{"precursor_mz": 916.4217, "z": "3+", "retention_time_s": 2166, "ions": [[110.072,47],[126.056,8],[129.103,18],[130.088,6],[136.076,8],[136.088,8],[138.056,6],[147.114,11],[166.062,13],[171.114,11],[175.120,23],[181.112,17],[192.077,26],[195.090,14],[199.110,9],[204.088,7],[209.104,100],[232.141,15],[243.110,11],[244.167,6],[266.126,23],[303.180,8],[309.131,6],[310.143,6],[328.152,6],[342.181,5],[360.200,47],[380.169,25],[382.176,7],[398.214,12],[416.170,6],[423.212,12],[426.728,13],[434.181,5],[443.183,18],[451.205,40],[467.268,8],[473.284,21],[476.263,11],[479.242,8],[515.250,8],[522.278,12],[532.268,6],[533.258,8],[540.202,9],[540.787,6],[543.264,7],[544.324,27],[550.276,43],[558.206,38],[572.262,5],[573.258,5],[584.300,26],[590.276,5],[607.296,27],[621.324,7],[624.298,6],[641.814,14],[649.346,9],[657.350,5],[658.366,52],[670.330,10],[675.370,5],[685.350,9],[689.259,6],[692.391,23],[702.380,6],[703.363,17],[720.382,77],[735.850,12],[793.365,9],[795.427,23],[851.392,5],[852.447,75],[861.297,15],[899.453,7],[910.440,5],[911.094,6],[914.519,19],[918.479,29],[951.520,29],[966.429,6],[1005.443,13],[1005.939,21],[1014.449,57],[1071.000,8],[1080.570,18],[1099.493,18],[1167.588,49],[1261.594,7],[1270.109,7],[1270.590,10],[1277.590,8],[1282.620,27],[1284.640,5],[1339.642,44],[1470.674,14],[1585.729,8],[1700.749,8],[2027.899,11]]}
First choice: AHGNAVGLPTEDDMGN[Deamidated]SEVGHNALGAGR [near certain, 99%]
Precursor error: +2.5 ppm | Intensity explained: 82% | Backbone bonds with an ion: 25 of 27 | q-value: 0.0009
Fragment annotation: 175.120 -> y1, 232.141 -> y2, 303.180 -> y3, 360.200 -> y4, 473.284 -> y5, 544.324 -> y6, 658.366 -> y7, 795.427 -> y8, 398.214 -> y8^2, 852.447 -> y9, 426.728 -> y9^2, 951.520 -> y10, 476.263 -> y10^2, 1080.570 -> y11, 540.787 -> y11^2, 1167.588 -> y12, 584.300 -> y12^2, 1282.620 -> y13, 641.814 -> y13^2, 1339.642 -> y14, 670.330 -> y14^2, 1470.674 -> y15, 735.850 -> y15^2, 1585.729 -> y16, 793.365 -> y16^2, 1700.749 -> y17, 2027.899 -> y20, 1014.449 -> y20^2, 1071.000 -> y21^2, 1099.493 -> y22^2, 1270.109 -> y26^2, 209.104 -> b2, 266.126 -> b3, 380.169 -> b4, 451.205 -> b5, 550.276 -> b6, 607.296 -> b7, 720.382 -> b8, 918.479 -> b10, 1277.590 -> b13, 1005.443 -> y20-18^2, 1005.939 -> y20-17^2, 1261.594 -> y26-17^2, 434.181 -> b5-17, 532.268 -> b6-18, 533.258 -> b6-17, 590.276 -> b7-17, 702.380 -> b8-18, 703.363 -> b8-17, 573.258 -> b12-17^2, 181.112 -> a2, 423.212 -> a5, 522.278 -> a6, 692.391 -> a8, 171.114 -> internal AV, 195.090 -> internal HG, 199.110 -> internal PT, 243.110 -> internal GNA, 309.131 -> internal HGN, 310.143 -> internal PTE-18, 328.152 -> internal PTE, 342.181 -> internal GNAV, 443.183 -> internal PTED, 558.206 -> internal PTEDD, 110.072 -> imm(H)

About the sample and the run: For digestion, trypsin was used. Spectra were acquired by HCD fragmentation.